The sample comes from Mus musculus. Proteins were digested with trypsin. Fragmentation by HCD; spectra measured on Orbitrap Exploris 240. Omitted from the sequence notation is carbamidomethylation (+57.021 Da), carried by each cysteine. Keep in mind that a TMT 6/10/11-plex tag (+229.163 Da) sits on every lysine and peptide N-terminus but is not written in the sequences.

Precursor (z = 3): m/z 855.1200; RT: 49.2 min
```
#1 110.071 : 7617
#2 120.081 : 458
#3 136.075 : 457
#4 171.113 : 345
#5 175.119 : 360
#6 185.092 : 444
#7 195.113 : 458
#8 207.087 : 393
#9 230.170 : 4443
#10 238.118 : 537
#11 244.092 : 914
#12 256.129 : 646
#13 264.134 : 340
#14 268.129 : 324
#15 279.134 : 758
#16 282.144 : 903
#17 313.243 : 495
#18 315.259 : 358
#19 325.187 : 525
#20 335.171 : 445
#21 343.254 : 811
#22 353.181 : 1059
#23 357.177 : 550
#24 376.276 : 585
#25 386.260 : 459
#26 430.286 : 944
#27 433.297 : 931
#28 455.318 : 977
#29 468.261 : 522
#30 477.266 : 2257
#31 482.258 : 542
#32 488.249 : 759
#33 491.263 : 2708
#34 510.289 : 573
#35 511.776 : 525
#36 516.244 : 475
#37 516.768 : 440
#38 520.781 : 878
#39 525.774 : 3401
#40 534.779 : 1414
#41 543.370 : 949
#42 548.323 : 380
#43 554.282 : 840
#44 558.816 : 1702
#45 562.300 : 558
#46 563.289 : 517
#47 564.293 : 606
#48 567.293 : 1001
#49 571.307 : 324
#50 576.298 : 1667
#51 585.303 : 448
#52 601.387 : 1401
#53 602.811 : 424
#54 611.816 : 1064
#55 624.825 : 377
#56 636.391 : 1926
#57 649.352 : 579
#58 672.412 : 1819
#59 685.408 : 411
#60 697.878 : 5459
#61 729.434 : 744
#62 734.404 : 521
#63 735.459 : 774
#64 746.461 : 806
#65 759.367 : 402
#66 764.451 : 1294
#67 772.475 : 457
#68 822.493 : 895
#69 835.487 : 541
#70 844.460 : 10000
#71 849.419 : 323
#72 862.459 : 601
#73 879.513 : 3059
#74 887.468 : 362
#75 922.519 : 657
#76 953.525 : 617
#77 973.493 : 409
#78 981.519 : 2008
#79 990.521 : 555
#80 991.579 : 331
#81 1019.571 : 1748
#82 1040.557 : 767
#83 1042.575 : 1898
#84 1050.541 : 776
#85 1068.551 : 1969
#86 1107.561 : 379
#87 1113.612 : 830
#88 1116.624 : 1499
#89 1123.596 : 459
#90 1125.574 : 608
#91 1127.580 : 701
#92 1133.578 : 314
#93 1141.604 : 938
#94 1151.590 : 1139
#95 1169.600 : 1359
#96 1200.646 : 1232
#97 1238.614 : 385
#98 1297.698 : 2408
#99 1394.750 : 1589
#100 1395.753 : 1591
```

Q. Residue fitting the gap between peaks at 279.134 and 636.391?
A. The separation is 357.257, consistent with lysine (K) with a TMT 6/10/11-plex tag at residue mass 357.258.

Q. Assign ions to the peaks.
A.
m/z 279.13: y2 +PY
m/z 636.39: y3 +K
m/z 735.46: y4 +V
m/z 822.49: y5 +S
m/z 879.51: y6 +G
m/z 1042.58: y7 +Y
m/z 1113.61: y8 +A
m/z 1200.65: y9 +S
m/z 1297.70: y10 +P
m/z 649.35: y10^2
m/z 1394.75: y11 +P
m/z 697.88: y11^2
m/z 343.25: b1 +L
m/z 430.29: b2 +S
m/z 543.37: b3 +L
m/z 672.41: b4 +E
m/z 729.43: b5 +G
m/z 844.46: b6 +D
m/z 981.52: b7 +H
m/z 491.26: b7^2
m/z 1068.55: b8 +S
m/z 534.78: b8^2
m/z 1169.60: b9 +T
m/z 585.30: b9^2
m/z 482.26: b7-H2O^2
m/z 1050.54: b8-H2O
m/z 525.77: b8-H2O^2
m/z 1151.59: b9-H2O
m/z 576.30: b9-H2O^2
m/z 624.83: b10-H2O^2
m/z 315.26: a1
m/z 953.53: a7
m/z 1040.56: a8
m/z 1141.60: a9
m/z 185.09: int(PS)
m/z 195.11: int(PP)
m/z 238.12: int(PSA-H2O)
m/z 256.13: int(PSA)
m/z 264.13: int(PPS-H2O)
m/z 282.14: int(PPS)
m/z 353.18: int(PPSA)
m/z 455.32: int(KP)
m/z 516.24: int(PPSAY)
m/z 601.39: int(GSVK)
m/z 110.07: imm. H
m/z 136.08: imm. Y
m/z 230.17: tag ion
m/z 1395.75: y11 iso1

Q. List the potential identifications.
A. LSLEGDHSTPPSAYGSVKPY (almost certain)